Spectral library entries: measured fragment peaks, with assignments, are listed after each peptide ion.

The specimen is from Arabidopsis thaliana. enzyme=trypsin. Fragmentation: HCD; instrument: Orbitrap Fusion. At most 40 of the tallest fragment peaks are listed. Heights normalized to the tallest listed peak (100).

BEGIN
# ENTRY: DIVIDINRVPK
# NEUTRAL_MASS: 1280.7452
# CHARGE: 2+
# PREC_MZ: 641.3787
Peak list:
(129.102 11) "y1-H2O+";
(136.076 15);
(147.112 13) "y1+";
(181.634 27);
(185.164 15);
(187.108 8);
(201.123 96) "a2+";
(207.113 15);
(226.154 7) "y2-H2O+";
(229.118 100) "b2+";
(235.108 16);
(244.166 58) "y2+";
(279.136 12);
(328.187 58) "b3+";
(350.135 32);
(387.278 8);
(477.788 13) "y8++";
(478.291 25);
(527.827 46);
(613.372 11) "y5+";
(614.386 10);
(622.316 21);
(623.324 36);
(711.415 9);
(712.417 10);
(726.461 23) "y6+";
(727.465 33);
(824.477 8);
(833.456 15);
(834.465 28);
(841.490 61) "y7+";
(842.492 83);
(939.531 12) "b8+";
(940.535 21);
(954.573 40) "y8+";
(955.576 92);
(1011.614 16);
(1038.599 15) "b9+";
(1039.597 36);
(1054.644 36)
END
Posterior probability: 99%

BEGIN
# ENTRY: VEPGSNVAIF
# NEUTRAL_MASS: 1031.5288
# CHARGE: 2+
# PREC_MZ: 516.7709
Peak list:
(86.096 100) "imm L/I";
(120.081 67) "imm F";
(136.075 7);
(157.133 13) "internal AI-CO";
(166.086 66) "y1+";
(181.633 11);
(185.129 9) "internal AI";
(201.123 39) "a2+";
(229.118 30) "b2+";
(242.114 7) "internal PGS";
(279.171 18) "y2+";
(285.156 6) "internal NVA";
(342.173 5);
(356.157 27) "internal PGSN";
(383.112 5);
(402.749 7);
(427.230 10);
(438.198 13);
(455.225 43) "internal PGSNV";
(467.195 4);
(491.225 5);
(498.270 10);
(508.256 8) "precursor-NH3++";
(509.238 20);
(526.263 50) "internal PGSNVA";
(566.259 15) "b6-H2O+";
(569.368 5);
(584.269 21) "b6+";
(611.352 4);
(622.316 4);
(625.330 5);
(637.299 7);
(639.344 16);
(655.312 5);
(683.335 17) "b7+";
(708.776 4);
(726.374 5) "a8+";
(737.347 11) "b8-NH3+";
(754.374 22) "b8+";
(804.427 5) "y8+"
END
Posterior probability: 99%

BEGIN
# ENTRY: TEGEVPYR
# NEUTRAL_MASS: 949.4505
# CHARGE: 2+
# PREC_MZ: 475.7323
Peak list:
(80.038 3);
(80.044 2);
(84.044 5) "imm E-H2O";
(86.096 3);
(101.071 4);
(102.055 6) "imm E";
(140.070 18);
(141.065 3);
(158.081 2);
(159.076 4) "internal EG-CO";
(168.065 10);
(170.045 3);
(175.119 10) "y1+";
(181.627 4);
(185.092 11);
(186.076 2);
(187.071 5) "internal EG";
(203.102 68) "a2+";
(213.087 2) "b2-H2O+";
(218.121 4);
(231.097 27) "b2+";
(233.129 2) "internal PY-CO";
(261.125 2) "internal PY";
(270.108 3) "b3-H2O+";
(278.148 2);
(288.118 5) "b3+";
(298.103 3);
(321.155 3) "y2-NH3+";
(417.161 3) "b4+";
(418.208 19) "y3-NH3+";
(435.234 43) "y3+";
(444.713 3);
(517.273 3) "y4-NH3+";
(534.302 31) "y4+";
(548.287 2);
(635.316 5);
(663.342 8) "y5+";
(720.365 100) "y6+";
(831.399 4) "y7-H2O+";
(849.408 7) "y7+"
END
Posterior probability: 99%

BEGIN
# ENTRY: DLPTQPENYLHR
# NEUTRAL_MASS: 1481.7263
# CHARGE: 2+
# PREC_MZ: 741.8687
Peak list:
(101.070 5) "imm Q";
(171.112 5);
(175.118 9) "y1+";
(181.096 9);
(181.631 3);
(199.107 8);
(201.122 18) "a2+";
(216.133 5);
(229.117 4) "b2+";
(309.155 24) "internal PTQ-H2O";
(312.177 7) "y2+";
(327.166 18) "internal PTQ";
(425.264 3) "y3+";
(464.735 4) "y7++";
(465.235 7);
(485.281 8);
(519.759 7) "y8-H2O++";
(520.258 17);
(520.753 13);
(584.782 5);
(588.323 4) "y4+";
(619.309 5);
(619.805 7);
(627.813 7) "y10++";
(628.316 39);
(689.372 4);
(702.369 4) "y5+";
(703.369 4);
(776.401 7);
(847.441 5);
(848.442 5);
(911.447 4);
(920.478 4);
(928.463 63) "y7+";
(929.466 100);
(1040.496 4);
(1056.519 5) "y8+";
(1057.523 10);
(1158.573 12);
(1255.627 15)
END
Posterior probability: 99%

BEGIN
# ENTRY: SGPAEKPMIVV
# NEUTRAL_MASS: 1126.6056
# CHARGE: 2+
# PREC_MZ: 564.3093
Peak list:
(86.097 38) "imm L/I";
(118.088 22) "y1+";
(129.104 5);
(217.158 48) "y2+";
(229.104 7) "internal PM";
(242.117 10) "b3+";
(285.161 5) "a4+";
(298.145 10) "internal PAE";
(313.156 9) "b4+";
(342.190 14) "internal PMI";
(370.219 25);
(384.216 13);
(411.237 5);
(419.754 29);
(424.190 9) "b5-H2O+";
(426.242 6) "internal PAEK";
(433.750 11);
(441.260 6) "internal PMIV";
(442.199 21) "b5+";
(442.251 7);
(470.288 28) "internal KPMI";
(492.291 9) "y9++";
(558.343 5) "y5+";
(569.358 9);
(570.299 10) "b6+";
(599.334 8);
(654.341 6) "internal PAEKPM";
(683.383 5);
(686.439 6) "y6+";
(767.425 27);
(798.396 50) "b8+";
(815.482 6) "y7+";
(824.448 6);
(866.494 8);
(883.486 8) "a9+";
(886.519 5) "y8+";
(893.467 5) "b9-H2O+";
(897.463 6);
(911.481 100) "b9+";
(1010.550 14) "b10+"
END
Posterior probability: 99%